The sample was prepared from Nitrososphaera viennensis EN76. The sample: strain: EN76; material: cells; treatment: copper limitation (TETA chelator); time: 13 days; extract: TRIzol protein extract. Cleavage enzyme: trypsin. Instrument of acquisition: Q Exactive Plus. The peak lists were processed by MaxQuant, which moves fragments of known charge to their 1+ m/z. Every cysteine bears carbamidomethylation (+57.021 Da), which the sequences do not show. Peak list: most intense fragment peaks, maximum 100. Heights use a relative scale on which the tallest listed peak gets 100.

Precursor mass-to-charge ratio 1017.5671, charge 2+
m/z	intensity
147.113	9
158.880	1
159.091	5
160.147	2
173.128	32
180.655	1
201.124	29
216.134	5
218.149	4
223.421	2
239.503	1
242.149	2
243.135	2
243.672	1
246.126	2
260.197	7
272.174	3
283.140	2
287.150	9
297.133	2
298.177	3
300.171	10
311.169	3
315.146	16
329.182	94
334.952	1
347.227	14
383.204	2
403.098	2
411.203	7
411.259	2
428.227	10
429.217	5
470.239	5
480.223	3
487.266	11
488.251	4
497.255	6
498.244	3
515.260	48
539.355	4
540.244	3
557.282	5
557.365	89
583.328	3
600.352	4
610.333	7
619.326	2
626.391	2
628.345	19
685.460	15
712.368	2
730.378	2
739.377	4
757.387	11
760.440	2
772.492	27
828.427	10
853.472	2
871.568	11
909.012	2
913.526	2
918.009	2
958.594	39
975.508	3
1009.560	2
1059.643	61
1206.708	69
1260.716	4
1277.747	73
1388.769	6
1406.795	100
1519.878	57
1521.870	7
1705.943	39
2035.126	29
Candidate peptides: {"SLQWLEAFTSVSKPLSLK": "99%"}
Calculated monoisotopic mass: 2033.1197 Da | Precursor error: -0.0 ppm | Bond coverage: 15 of 17 | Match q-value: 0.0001 | Observed mass: 2033.120 Da
Labelled peaks:
1406.795: y13
329.182: b3
557.365: y5
1277.747: y12
1206.708: y11
1059.643: y10
1519.878: y14
515.260: b4
958.594: y9
1705.943: y15
173.128: a2
201.124: b2
772.492: y7
628.345: b5
315.146: QW internal
685.460: y6
347.227: y3
757.387: b6
487.266: a4
871.568: y8
428.227: LQW internal
828.427: b7
300.171: WL internal
287.150: QW-28 internal
147.113: y1
260.197: y2
610.333: b5-18
1388.769: y13-18
497.255: b4-18
216.134: SK internal
159.091: immonium W
600.352: a5
1260.716: y12-17
539.355: y5-18
311.169: b3-18
272.174: WL-28 internal
298.177: PLS internal
242.149: LQ internal
243.135: LE internal
730.378: b13-18^2
760.440: y14^2
411.259: PLSL internal
853.472: y15^2